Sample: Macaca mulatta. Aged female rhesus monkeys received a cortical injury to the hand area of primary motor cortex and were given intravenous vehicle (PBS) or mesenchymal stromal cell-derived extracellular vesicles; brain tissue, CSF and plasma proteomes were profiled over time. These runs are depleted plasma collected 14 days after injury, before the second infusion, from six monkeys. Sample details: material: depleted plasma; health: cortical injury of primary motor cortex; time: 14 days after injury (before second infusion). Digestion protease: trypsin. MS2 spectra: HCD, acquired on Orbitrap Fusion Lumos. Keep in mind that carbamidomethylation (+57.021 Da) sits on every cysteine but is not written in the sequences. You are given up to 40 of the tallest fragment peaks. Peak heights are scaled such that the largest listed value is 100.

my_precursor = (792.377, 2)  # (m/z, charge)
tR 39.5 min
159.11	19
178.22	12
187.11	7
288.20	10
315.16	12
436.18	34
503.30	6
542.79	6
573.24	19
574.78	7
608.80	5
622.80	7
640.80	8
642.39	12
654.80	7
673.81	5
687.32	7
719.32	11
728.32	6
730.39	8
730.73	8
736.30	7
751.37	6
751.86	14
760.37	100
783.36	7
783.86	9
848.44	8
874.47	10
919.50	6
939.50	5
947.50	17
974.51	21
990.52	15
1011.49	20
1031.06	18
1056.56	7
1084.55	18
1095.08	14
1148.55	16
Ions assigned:
| m/z | ion |
|---|---|
| 436.18 | y3 |
| 573.24 | y4 |
| 574.78 | b9²⁺ |
| 654.80 | b10²⁺ |
| 719.32 | b11²⁺ |
| 736.30 | y5 |
| 760.37 | precursor-CH4SO²⁺ |
| 783.36 | precursor-H2O²⁺ |
| 783.86 | precursor-NH3²⁺ |
| 848.44 | b7 |
| 947.50 | b8-CH4SO |
| 1011.49 | b8 |
| 1084.55 | b9-CH4SO |
| 1148.55 | b9 |
First choice: RLGM[Oxidation]FNIYHCEK [0.90]
Modifications: oxidation on M4 | Chemical formula: C69H106N20O19S2 | Calculated monoisotopic mass: 1582.7385 Da | Share of listed intensity explained: 52% | Neutral mass: 1582.739 Da